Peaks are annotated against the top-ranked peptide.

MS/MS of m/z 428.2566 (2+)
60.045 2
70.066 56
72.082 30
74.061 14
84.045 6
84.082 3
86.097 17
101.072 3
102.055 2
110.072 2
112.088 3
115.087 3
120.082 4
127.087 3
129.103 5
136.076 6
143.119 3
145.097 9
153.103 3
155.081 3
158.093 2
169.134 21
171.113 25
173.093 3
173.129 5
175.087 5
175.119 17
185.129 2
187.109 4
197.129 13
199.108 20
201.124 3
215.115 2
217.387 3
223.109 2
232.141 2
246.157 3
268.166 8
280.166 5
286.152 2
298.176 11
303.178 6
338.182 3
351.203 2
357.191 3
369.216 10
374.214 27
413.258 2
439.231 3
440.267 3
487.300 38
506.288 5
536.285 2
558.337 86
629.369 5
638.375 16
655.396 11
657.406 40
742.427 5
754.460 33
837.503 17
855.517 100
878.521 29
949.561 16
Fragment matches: 175.119 is y1, 232.141 is y2, 303.178 is y3, 374.214 is y4, 487.300 is y5, 558.337 is y6, 657.406 is y7, 754.460 is y8, 199.108 is b2, 298.176 is b3, 369.216 is b4, 158.093 is y1-NH3, 215.115 is y2-NH3, 286.152 is y3-NH3, 357.191 is y4-NH3, 280.166 is b3-H2O, 351.203 is b4-H2O, 74.061 is a1, 171.113 is a2, 169.134 is internal PV-CO, 185.129 is internal AI, 197.129 is internal PV, 268.166 is internal PVA, 70.066 is imm(P), 72.082 is imm(V), 86.097 is imm(L/I), 112.088 is imm(R-NH3)
Proposed peptide: TPVAIAAGR, high
Chemical formula: C37H66N12O11 | Matched intensity: 62% | Bond coverage: 8 of 8 | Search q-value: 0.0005 | Protein's organism: Homo sapiens | Precursor neutral mass: 854.499 Da | Order taken from the database: none

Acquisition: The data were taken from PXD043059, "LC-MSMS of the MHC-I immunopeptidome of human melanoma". Sample species: Homo sapiens. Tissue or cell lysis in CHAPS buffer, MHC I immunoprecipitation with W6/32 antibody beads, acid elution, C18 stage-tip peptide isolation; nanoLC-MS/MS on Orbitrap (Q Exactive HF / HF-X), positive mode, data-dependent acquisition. Conditions of this sample: extract: MHC class I immunoprecipitated peptides. These are peptides measured without any protease digest.